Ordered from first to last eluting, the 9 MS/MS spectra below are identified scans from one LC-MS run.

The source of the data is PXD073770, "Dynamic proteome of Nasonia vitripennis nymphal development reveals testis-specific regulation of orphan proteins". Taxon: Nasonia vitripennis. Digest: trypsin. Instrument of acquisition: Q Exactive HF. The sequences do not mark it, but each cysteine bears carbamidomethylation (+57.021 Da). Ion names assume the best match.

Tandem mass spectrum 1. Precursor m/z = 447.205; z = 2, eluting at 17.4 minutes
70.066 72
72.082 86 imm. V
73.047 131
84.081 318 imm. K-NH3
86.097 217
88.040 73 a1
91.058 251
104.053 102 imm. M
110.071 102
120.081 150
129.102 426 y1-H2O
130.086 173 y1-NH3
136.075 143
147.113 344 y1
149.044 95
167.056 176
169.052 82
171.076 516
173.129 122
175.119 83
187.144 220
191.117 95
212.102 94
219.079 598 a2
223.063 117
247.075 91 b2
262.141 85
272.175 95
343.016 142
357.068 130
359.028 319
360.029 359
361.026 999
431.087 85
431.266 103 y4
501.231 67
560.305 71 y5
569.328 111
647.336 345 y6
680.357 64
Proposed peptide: DMSEANVK (confidence 99%)
Formula: C35H60N10O15S
Calculated mass: 892.3960 Da
Protein's organism: Nasonia vitripennis

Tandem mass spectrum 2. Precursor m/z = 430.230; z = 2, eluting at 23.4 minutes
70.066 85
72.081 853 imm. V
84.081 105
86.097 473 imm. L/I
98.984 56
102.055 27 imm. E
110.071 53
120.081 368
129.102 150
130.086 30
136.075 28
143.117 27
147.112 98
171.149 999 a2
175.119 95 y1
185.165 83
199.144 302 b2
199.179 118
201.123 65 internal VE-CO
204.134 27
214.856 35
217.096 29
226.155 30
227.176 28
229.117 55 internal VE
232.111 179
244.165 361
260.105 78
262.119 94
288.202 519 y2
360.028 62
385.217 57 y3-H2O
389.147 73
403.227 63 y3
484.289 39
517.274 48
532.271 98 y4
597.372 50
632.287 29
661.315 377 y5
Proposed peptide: VVEEDLR (confidence 99%)
Formula: C36H62N10O14
Calculated mass: 858.4447 Da
Protein's organism: Nasonia vitripennis

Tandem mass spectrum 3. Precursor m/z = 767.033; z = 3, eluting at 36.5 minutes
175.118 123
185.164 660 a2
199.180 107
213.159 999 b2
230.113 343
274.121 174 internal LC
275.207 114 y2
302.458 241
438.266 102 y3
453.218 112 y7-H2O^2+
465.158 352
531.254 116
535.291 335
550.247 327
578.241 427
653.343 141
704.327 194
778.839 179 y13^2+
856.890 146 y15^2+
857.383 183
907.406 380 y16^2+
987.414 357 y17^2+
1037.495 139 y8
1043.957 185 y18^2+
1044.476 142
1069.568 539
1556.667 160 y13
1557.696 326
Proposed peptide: VLLCTGVSSETDNNENQYKK (confidence 90%)
Formula: C95H155N27O37S
Calculated mass: 2298.0798 Da
Protein's organism: Nasonia vitripennis

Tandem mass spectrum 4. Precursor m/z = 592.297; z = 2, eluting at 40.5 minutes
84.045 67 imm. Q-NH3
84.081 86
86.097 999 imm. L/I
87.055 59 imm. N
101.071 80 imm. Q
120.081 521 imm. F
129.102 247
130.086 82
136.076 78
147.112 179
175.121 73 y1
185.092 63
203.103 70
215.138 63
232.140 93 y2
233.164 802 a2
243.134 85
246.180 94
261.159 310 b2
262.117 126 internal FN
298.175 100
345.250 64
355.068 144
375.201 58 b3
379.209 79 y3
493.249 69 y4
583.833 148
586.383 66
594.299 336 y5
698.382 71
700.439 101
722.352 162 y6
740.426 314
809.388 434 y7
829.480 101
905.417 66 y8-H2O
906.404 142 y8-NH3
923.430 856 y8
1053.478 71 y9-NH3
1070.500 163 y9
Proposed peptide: IFNSQTNFGR (confidence 99%)
Formula: C52H78N16O16
Calculated mass: 1182.5782 Da
Protein's organism: Nasonia vitripennis

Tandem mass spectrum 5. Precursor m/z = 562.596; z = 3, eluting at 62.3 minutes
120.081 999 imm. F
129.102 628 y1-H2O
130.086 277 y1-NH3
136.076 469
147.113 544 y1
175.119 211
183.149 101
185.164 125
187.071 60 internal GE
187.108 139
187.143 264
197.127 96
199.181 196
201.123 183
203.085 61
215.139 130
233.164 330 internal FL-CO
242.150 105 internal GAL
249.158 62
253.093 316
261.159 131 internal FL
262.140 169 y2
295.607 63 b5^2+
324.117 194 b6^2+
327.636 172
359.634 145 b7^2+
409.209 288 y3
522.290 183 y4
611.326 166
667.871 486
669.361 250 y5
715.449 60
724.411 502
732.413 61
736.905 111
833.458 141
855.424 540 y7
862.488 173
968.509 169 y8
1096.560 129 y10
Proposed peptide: M(ox)M(ox)ASHGALGEFLFDK (confidence 99%)
Formula: C74H112N18O23S2
Calculated mass: 1684.7589 Da
Protein's organism: Nasonia vitripennis

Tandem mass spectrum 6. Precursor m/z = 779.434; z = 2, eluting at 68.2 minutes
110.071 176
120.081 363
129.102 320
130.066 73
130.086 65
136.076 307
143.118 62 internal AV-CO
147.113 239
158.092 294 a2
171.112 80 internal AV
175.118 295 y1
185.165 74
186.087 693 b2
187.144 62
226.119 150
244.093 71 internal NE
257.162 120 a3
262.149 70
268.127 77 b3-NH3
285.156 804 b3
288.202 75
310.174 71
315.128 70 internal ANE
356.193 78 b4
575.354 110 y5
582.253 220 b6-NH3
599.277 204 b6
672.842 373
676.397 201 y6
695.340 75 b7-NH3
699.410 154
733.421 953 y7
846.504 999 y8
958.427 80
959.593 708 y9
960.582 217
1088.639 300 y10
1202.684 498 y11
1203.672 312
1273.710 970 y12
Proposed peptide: NAVANEIIGTSVLTR (confidence 99%)
Formula: C66H116N20O23
Calculated mass: 1556.8522 Da
Protein's organism: Nasonia vitripennis

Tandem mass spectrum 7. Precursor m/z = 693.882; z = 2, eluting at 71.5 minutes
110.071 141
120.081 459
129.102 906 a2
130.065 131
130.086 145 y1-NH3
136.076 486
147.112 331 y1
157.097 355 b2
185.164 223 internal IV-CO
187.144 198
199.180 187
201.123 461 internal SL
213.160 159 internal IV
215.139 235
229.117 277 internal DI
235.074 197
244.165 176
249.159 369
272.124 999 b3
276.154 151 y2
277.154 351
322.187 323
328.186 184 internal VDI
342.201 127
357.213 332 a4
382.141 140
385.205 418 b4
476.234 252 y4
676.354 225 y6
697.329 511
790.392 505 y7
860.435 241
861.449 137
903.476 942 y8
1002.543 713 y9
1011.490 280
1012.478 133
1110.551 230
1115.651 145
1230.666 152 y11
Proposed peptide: GVDIVLNSLAEEK (confidence 90%)
Formula: C60H103N15O22
Calculated mass: 1385.7402 Da
Protein's organism: Nasonia vitripennis

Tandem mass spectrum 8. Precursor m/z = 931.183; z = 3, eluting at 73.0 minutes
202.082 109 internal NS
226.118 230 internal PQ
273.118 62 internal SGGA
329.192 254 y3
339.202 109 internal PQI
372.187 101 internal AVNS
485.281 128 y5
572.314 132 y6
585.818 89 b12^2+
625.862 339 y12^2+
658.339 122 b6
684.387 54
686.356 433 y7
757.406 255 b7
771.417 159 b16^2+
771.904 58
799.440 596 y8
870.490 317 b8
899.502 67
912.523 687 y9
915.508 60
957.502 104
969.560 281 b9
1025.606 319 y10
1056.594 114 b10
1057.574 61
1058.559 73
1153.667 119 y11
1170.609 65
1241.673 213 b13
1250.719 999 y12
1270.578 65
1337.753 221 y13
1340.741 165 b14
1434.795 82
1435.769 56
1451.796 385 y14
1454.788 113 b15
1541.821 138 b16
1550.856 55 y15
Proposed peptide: VSVDKEVIVSGGAVNSPQILLNSGVGPR (confidence 99%)
Formula: C121H207N35O40
Calculated mass: 2790.5240 Da
Protein's organism: Nasonia vitripennis

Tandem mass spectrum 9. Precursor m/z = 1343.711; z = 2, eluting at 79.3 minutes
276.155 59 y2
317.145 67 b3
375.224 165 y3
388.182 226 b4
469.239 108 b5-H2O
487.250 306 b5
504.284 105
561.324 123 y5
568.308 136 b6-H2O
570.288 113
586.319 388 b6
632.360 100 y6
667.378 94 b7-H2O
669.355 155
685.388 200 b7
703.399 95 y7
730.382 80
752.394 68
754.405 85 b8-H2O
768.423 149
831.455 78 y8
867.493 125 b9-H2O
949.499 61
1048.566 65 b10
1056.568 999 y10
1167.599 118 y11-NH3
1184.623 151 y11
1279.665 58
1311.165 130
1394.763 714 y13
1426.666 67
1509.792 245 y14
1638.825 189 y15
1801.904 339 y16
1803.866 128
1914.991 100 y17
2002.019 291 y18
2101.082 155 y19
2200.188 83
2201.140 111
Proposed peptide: TSQAVVVSLYEDPIQPQQAASVVEK (confidence 90%)
Formula: C118H192N30O41
Calculated mass: 2685.3861 Da
Protein's organism: Nasonia vitripennis